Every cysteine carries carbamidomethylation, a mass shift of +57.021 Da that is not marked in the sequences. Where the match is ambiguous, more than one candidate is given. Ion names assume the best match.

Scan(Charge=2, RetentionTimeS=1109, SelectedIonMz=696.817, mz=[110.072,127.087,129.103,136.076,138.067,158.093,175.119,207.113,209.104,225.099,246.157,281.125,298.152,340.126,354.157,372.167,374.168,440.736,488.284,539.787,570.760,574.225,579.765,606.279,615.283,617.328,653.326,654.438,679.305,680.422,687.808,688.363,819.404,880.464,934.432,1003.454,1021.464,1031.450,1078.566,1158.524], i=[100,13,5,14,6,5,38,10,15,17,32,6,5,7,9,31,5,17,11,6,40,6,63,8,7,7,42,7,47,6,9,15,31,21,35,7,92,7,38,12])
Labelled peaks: 175.119 [y1 +R] | 246.157 [y2 +A] | 488.284 [y4 +LE] | 617.328 [y5 +E] | 688.363 [y6 +A] | 819.404 [y7 +M] | 934.432 [y8 +D] | 1021.464 [y9 +S] | 1158.524 [y10 +H] | 579.765 [y10++] | 615.283 [y11++ +A] | 372.167 [b3 +YAH] | 574.225 [b5 +SD] | 158.093 [y1-NH3] | 1003.454 [y9-H2O] | 570.760 [y10-H2O++] | 606.279 [y11-H2O++] | 354.157 [b3-H2O] | 207.113 [a2] | 687.808 [p-H2O++] | 209.104 [internal AH] | 225.099 [internal HS] | 340.126 [internal HSD] | 110.072 [H immonium] | 136.076 [Y immonium]
Proposed sequence: YAHSDMAELEAR 99%
Mods: none | Molecular formula: C58H89N17O21S | Calculated monoisotopic mass: 1391.6140 Da | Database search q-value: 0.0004 | Measured neutral mass: 1391.619 Da | Residues the ladder does not order: L9-E10

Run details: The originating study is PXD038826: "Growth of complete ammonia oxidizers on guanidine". Organism of origin: Candidatus Nitrospira inopinata. Protein cleavage by trypsin. These are HCD spectra acquired on Q Exactive HF.